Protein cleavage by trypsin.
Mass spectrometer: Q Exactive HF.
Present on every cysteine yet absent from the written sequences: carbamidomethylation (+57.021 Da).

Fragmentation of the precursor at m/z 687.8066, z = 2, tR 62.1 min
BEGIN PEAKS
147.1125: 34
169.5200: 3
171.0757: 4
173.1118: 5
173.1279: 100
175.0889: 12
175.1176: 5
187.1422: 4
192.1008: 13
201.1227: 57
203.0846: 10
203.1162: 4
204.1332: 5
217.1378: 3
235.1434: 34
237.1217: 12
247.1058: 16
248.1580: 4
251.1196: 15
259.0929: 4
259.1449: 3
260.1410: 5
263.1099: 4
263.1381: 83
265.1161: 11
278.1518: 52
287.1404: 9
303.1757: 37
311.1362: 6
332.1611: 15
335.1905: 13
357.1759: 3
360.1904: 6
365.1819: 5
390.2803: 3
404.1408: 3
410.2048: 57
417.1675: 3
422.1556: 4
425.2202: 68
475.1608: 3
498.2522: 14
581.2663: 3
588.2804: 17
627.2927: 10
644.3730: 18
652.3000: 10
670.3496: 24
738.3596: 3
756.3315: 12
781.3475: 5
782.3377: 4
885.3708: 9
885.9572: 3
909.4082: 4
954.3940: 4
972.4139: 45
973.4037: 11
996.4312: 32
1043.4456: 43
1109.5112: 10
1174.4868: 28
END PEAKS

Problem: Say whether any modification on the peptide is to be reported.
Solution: Nope.

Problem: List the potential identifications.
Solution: SLMASEEEYSTK
Chance of being right: 0.99
Competing matches: none

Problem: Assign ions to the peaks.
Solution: 173.13 is a2, 201.12 is b2, 972.41 is y8, 1043.45 is y9, 147.11 is y1, 1174.49 is y10, 332.16 is b3, 498.25 is y4, 335.19 is y3, 756.33 is y6, 627.29 is y5, 885.37 is y7, 954.39 is y8-H2O, 422.16 is internal EEY, 248.16 is y2, 475.16 is internal SEEE, 404.14 is internal EEY-H2O

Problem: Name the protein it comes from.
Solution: Isoform 2 of Tropomyosin beta chain (TPM2, P07951-2), residues 206 to 217 (not unique: other genes encoding it, 1).

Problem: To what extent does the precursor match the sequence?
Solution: Theory gives m/z 687.8083; the error is then -2.5 ppm.

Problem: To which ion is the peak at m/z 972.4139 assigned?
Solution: At m/z 972.4139 the ion is y8, which denotes the last 8 residues (SEEEYSTK), charge 1+.